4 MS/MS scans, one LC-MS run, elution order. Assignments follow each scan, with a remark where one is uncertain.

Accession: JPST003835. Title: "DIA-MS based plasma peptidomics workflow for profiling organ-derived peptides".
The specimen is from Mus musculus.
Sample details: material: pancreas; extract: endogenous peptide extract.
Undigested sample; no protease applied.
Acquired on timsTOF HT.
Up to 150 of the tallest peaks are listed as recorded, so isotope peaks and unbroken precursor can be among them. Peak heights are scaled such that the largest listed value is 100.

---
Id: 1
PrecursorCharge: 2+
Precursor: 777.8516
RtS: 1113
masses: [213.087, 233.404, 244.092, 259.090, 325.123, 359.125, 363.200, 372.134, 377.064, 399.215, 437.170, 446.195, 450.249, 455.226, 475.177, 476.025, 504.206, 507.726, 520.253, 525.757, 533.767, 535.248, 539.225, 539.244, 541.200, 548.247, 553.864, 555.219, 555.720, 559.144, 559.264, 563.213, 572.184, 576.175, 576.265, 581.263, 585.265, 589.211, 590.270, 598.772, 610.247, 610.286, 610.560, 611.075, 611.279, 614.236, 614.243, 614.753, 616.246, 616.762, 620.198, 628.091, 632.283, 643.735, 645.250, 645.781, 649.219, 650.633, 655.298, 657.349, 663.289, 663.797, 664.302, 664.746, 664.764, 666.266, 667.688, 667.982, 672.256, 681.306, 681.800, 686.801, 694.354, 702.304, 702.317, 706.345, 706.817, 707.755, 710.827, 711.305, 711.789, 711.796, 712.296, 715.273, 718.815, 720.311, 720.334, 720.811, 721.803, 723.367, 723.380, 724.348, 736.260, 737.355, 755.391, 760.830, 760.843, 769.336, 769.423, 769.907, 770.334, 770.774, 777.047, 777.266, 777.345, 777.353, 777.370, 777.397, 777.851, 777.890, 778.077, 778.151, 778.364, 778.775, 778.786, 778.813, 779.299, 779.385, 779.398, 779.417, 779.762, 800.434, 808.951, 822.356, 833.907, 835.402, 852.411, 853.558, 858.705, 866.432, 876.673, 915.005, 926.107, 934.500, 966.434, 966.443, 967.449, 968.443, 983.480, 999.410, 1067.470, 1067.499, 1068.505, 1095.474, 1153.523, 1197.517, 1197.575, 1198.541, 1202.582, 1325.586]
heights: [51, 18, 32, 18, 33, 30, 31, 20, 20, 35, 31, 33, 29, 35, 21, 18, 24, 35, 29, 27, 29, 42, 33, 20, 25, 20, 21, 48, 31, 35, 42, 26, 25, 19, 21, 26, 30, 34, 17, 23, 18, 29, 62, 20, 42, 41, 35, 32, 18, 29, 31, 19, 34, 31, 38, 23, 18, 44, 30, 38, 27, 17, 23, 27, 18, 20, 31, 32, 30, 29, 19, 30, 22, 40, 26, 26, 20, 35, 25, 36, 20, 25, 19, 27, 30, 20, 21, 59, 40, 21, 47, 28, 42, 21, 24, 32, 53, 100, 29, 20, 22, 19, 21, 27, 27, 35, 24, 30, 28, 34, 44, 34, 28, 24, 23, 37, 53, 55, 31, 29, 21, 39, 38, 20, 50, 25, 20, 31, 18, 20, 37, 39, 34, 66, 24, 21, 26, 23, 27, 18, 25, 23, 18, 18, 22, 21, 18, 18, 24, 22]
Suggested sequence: SWQHALQDTEENP
Conf.: fairly confident, 90%
Alternatives: none
Fragment annotation:
| m/z | ion |
|---|---|
| 213.087 | y_2-NH3 |
| 539.244 | b_4 |
| 590.270 | b_10-NH3++ |
| 598.772 | b_10++ |
| 610.286 | b_5 |
| 632.283 | y_11-H2O++ |
| 663.289 | b_11++ |
| 663.797 | b_11++ isotope |
| 664.302 | b_11++ 2nd isotope |
| 706.345 | b_6-NH3 |
| 711.305 | b_12-H2O++ |
| 711.796 | b_12-NH3++ |
| 712.296 | b_12-NH3++ isotope |
| 720.311 | b_12++ |
| 723.367 | b_6 |
| 769.336 | precursor-NH3++ |
| 777.851 | precursor++ |
| 966.443 | b_8 |
| 1067.499 | b_9 |
| 1068.505 | b_9 isotope |
| 1153.523 | y_10 |
| 1325.586 | b_11 |

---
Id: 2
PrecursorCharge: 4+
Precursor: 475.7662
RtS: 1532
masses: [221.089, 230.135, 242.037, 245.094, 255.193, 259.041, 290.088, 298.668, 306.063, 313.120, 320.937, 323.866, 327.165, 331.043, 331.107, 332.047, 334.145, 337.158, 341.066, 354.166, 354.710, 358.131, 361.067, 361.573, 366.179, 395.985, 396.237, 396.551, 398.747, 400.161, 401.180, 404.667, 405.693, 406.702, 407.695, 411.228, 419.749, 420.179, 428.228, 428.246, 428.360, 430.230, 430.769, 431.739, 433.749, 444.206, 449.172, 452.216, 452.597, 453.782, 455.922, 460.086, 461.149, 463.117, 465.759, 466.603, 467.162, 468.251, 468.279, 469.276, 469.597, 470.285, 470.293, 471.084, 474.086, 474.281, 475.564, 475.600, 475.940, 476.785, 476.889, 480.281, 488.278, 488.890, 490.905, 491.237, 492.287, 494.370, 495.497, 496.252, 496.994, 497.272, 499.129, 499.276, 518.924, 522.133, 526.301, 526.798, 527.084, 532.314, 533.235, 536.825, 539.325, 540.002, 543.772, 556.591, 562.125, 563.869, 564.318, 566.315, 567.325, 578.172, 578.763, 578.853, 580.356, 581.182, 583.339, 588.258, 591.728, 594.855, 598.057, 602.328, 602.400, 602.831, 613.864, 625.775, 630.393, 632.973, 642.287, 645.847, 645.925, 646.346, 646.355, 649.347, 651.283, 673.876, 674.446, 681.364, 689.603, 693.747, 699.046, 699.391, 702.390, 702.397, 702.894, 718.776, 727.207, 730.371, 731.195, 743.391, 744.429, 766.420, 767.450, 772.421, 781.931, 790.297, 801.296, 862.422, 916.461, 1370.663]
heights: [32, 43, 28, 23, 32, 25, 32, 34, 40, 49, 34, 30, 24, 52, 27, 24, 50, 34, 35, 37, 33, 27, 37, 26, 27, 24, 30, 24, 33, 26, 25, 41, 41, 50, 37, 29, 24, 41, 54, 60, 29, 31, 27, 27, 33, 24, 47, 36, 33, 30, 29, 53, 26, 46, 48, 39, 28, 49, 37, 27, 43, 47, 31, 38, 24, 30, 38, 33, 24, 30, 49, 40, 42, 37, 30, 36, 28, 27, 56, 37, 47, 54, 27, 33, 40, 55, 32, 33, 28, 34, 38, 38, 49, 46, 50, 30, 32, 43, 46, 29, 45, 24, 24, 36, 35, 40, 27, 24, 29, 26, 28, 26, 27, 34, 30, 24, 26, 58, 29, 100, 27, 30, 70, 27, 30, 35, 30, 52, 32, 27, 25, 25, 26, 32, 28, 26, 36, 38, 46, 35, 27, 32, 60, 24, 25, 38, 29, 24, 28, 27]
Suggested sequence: PGALSALSDLHAHKLRVD
Conf.: tentative, 60%
Alternatives: none
Fragment annotation:
| m/z | ion |
|---|---|
| 411.228 | y_7-NH3++ |
| 419.749 | y_7++ |
| 469.276 | a_6 |
| 488.278 | y_8++ |
| 497.272 | b_6 |
| 602.328 | y_10++ |
| 602.831 | y_10++ isotope |
| 630.393 | y_5 |
| 645.847 | y_11++ |
| 646.346 | y_11++ isotope |
| 646.355 | y_11++ isotope |
| 702.397 | y_12++ |
| 702.894 | y_12++ isotope |
| 767.450 | y_6 |
| 772.421 | y_14-H2O++ |

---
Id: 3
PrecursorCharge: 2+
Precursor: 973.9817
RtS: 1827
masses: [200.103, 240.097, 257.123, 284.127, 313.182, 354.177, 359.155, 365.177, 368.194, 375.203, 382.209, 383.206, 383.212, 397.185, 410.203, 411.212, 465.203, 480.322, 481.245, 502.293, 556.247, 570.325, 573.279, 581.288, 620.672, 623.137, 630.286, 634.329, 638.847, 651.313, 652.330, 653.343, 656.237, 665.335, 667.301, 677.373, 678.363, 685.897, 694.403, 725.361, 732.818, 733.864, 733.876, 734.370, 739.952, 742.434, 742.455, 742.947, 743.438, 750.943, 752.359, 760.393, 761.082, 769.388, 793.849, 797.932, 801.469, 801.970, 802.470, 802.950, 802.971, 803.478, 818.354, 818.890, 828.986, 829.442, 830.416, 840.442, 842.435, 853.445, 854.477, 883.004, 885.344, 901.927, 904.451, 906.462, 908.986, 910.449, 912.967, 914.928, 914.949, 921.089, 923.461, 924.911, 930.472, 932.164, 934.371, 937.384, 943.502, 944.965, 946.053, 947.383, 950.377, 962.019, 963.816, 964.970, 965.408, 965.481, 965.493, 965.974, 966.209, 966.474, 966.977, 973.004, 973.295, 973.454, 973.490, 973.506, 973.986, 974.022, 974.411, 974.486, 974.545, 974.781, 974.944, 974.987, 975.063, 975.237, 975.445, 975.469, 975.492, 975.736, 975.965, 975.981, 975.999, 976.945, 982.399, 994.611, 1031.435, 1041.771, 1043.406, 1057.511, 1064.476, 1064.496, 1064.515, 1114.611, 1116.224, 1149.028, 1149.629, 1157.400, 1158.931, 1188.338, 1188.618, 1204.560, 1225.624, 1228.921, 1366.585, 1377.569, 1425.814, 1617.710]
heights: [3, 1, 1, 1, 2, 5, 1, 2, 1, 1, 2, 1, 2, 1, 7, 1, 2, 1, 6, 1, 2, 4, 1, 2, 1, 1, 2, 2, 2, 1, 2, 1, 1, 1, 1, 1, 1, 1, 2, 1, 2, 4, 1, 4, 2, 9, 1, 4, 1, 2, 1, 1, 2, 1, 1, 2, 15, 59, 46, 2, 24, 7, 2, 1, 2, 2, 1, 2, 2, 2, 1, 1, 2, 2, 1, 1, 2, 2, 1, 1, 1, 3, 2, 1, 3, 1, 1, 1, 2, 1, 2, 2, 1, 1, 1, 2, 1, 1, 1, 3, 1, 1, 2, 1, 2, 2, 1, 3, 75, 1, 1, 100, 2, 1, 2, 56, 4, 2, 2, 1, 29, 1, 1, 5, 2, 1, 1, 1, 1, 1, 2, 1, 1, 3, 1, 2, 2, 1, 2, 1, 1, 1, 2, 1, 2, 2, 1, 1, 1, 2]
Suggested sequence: [-17.0265]-QQGIAPSGPAGELKFEPHT
Conf.: fairly confident, 90%
Alternatives: none
Fragment annotation:
| m/z | ion |
|---|---|
| 240.097 | b_2 |
| 257.123 | y_2 |
| 354.177 | y_3 |
| 382.209 | a_4 |
| 410.203 | b_4 |
| 465.203 | y_4-H2O |
| 481.245 | b_5 |
| 630.286 | y_5 |
| 665.335 | b_7 |
| 725.361 | y_14-NH3++ |
| 733.864 | y_14++ |
| 734.370 | y_14++ isotope |
| 760.393 | y_15-H2O++ |
| 769.388 | y_15++ |
| 853.445 | y_7-H2O |
| 964.970 | precursor-H2O++ |
| 973.986 | precursor++ |
| 974.486 | precursor++ isotope |
| 1225.624 | y_11 |

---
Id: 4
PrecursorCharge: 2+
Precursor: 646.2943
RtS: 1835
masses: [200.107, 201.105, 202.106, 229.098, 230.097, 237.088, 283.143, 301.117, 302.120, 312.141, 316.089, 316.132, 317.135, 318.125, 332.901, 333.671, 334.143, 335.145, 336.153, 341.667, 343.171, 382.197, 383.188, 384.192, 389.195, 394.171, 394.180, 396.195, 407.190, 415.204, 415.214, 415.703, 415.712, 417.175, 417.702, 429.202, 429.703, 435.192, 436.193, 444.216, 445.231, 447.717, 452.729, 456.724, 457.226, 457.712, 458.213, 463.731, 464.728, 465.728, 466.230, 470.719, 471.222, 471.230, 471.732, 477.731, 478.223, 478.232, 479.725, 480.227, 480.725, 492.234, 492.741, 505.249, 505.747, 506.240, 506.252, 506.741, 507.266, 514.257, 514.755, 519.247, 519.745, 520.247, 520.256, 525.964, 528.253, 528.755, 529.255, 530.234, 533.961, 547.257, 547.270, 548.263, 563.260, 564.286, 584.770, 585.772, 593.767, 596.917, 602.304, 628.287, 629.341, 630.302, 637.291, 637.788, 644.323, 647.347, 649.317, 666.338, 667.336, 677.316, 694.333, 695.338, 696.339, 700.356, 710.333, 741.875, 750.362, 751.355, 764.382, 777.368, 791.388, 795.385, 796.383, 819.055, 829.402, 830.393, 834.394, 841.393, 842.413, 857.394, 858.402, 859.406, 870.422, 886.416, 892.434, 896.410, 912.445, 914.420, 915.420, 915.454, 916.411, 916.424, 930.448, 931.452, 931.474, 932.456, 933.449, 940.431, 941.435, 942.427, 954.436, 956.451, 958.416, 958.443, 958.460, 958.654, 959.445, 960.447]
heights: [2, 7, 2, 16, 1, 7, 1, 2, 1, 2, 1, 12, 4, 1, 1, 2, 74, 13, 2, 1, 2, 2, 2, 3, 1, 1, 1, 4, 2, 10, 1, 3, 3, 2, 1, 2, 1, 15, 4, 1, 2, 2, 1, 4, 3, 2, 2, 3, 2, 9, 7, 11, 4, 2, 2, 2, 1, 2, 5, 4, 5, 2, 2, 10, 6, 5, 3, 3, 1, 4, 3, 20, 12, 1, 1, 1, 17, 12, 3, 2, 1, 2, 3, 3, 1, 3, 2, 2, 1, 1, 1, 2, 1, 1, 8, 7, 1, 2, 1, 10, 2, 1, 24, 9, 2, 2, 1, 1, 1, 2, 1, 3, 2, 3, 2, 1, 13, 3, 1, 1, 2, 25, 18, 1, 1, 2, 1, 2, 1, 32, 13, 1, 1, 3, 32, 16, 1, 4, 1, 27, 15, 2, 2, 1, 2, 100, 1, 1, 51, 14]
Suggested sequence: GERGFFYTPMS
Conf.: confident, 99%
Alternatives: none
Fragment annotation:
| m/z | ion |
|---|---|
| 201.105 | internal-PM-CO |
| 202.106 | internal-PM-CO isotope |
| 229.098 | internal-PM |
| 237.088 | y_2 |
| 316.132 | y_3-H2O |
| 317.135 | y_3-H2O isotope |
| 334.143 | y_3 |
| 335.145 | y_3 isotope |
| 343.171 | b_3 |
| 417.175 | y_4-H2O |
| 429.202 | b_7++ |
| 429.703 | b_7++ isotope |
| 435.192 | y_4 |
| 436.193 | y_4 isotope |
| 470.719 | b_8-H2O++ |
| 471.222 | b_8-H2O++ isotope |
| 479.725 | b_8++ |
| 480.227 | b_8++ isotope |
| 519.247 | b_9-H2O++ |
| 519.745 | b_9-H2O++ isotope |
| 520.247 | b_9-H2O++ 2nd isotope |
| 528.253 | b_9++ |
| 528.755 | b_9++ isotope |
| 529.255 | b_9++ 2nd isotope |
| 530.234 | b_5-NH3 |
| 547.257 | b_5 |
| 584.770 | b_10-H2O++ |
| 593.767 | b_10++ |
| 637.291 | precursor-H2O++ |
| 637.788 | precursor-H2O++ isotope |
| 666.338 | a_6 |
| 667.336 | a_6 isotope |
| 677.316 | b_6-NH3 |
| 694.333 | b_6 |
| 695.338 | b_6 isotope |
| 696.339 | b_6 2nd isotope |
| 829.402 | a_7 |
| 857.394 | b_7 |
| 858.402 | b_7 isotope |
| 859.406 | b_7 2nd isotope |
| 930.448 | a_8 |
| 931.452 | a_8 isotope |
| 932.456 | a_8 2nd isotope |
| 940.431 | b_8-H2O |
| 941.435 | b_8-H2O isotope |
| 958.443 | b_8 |
| 959.445 | b_8 isotope |
| 960.447 | b_8 2nd isotope |